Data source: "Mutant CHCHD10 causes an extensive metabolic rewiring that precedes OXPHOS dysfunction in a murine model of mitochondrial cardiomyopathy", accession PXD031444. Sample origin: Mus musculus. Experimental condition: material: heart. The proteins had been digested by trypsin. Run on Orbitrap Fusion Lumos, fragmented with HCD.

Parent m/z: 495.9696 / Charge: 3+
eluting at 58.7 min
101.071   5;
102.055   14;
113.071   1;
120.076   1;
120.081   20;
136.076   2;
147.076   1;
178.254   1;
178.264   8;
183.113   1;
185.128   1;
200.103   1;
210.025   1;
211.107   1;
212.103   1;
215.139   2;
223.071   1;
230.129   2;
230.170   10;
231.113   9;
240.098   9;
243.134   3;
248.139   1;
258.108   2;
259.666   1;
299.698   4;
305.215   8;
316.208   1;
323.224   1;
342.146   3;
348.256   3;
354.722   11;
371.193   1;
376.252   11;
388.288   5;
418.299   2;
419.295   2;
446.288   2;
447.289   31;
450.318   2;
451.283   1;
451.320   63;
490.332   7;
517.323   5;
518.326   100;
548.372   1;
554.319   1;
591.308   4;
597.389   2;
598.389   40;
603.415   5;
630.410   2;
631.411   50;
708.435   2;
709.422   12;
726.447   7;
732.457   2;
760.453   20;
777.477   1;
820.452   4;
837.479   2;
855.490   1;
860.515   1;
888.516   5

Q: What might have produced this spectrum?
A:
1. [+304.2071]-AAALEQFK[+304.2071]	0.99

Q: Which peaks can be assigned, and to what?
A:
ion	m/z
imm(Q)	101.07
imm(E)	102.06
imm(F)	120.08
internal AL	185.13
internal LE-CO	215.14
internal EQ-H2O	240.10
internal LE	243.13
internal EQ	258.11
y(2)²⁺	299.70
tag ion	305.22
a(1)	348.26
internal LEQ	371.19
b(1)	376.25
a(2)	419.30
b(2)	447.29
y(1)	451.32
a(3)	490.33
b(3)	518.33
y(2)	598.39
a(4)	603.42
b(4)	631.41
y(3)-H2O	708.44
y(3)-NH3	709.42
y(3)	726.45
a(5)	732.46
b(5)	760.45
y(4)-H2O	837.48
y(4)	855.49
a(6)	860.52
b(6)	888.52